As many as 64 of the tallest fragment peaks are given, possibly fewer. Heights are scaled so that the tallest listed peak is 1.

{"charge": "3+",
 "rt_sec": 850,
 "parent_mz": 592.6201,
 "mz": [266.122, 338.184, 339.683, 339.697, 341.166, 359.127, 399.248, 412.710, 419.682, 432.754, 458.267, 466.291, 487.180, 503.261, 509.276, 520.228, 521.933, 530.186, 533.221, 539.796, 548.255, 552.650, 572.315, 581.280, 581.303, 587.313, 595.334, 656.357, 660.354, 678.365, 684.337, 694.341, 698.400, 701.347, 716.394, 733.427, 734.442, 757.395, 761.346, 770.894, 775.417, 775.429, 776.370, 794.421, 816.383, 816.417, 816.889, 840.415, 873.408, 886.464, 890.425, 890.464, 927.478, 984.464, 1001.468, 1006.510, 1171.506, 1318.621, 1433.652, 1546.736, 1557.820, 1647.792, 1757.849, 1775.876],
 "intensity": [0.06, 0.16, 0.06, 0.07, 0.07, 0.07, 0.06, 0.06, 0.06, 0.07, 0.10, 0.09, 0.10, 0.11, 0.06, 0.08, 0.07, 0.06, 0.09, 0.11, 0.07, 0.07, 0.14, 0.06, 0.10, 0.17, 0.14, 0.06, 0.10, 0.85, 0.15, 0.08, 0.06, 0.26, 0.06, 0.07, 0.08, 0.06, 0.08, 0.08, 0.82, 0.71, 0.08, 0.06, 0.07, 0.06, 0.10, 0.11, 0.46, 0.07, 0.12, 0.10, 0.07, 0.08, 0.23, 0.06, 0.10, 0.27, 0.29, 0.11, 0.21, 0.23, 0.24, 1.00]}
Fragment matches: y2 +YR 338.184, y3 +K 466.291, y4 +D 581.303, y5 +P 678.365, y5++ 339.683, y6 +P 775.417, y12 1318.621, y13 +D 1433.652, y14 +L 1546.736, y15 +T 1647.792, b4 458.267, b6 +GG 572.315, b7 +E 701.347, b8 +D 816.383, b9 +G 873.408, b10 +Q 1001.468, y5-H2O 660.354, y7-NH3 886.464, b7-NH3 684.337, precursor 1775.876, DGGE internal 359.127
Rank 1: KTLDGGEDGQPPDKYR
Estimated probability: 0.99
Explained intensity: 56%
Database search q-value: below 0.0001
Order not fixed by the main ion series: Y15-R16

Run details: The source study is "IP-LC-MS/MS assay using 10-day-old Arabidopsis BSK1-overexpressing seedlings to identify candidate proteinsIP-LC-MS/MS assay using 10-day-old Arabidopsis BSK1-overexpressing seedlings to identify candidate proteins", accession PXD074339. The sample originates from Arabidopsis thaliana. Protease: trypsin. Instrument: timsTOF Pro (fragmentation by CID).